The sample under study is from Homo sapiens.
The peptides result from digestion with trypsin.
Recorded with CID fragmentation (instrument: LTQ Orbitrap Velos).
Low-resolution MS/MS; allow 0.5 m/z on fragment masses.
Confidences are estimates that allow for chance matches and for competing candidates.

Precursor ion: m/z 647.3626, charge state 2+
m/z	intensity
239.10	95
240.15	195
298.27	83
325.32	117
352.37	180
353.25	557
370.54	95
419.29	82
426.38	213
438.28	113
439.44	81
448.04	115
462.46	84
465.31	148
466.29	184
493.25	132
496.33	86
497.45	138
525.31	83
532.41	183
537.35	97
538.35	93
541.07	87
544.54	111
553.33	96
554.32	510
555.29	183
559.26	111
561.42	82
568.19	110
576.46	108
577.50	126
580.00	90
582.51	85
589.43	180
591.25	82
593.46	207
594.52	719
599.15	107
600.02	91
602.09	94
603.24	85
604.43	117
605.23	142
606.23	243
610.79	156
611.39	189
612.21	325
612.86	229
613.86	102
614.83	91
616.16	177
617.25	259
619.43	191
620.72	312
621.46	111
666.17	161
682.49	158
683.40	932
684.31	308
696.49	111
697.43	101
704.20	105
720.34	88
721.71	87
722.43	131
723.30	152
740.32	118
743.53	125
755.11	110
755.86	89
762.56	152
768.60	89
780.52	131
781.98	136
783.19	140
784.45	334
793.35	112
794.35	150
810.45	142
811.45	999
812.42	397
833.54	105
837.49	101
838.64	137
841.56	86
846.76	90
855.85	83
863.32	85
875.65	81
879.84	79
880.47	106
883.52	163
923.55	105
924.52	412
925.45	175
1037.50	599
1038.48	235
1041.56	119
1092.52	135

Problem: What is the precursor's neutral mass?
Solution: 1292.711 Da, the result of (m/z minus 1.00728) times 2.

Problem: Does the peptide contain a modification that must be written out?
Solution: Yes. Present: a heavy SILAC label on R10.

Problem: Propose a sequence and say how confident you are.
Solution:
1. QQLLQEQQLR[+10.0083], 0.99

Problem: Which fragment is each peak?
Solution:
- 239.10: b2-H2O
- 240.15: b2-NH3
- 298.27: y2
- 353.25: b3-NH3
- 426.38: y3
- 465.31: b4-H2O
- 466.29: b4-NH3
- 537.35: y4-NH3
- 554.32: y4
- 555.29: y4 13C
- 611.39: b5
- 683.40: y5
- 684.31: y5 13C
- 722.43: b6-H2O
- 740.32: b6
- 811.45: y6
- 812.42: y6 13C
- 924.52: y7
- 925.45: y7 13C
- 1037.50: y8
- 1038.48: y8 13C

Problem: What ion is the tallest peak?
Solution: m/z 811.45 = y6; the last 6 residues (QEQQLR), charge 1+.

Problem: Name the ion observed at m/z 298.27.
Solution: The m/z 298.27 peak is y2, meaning the last 2 residues (LR), charge 1+.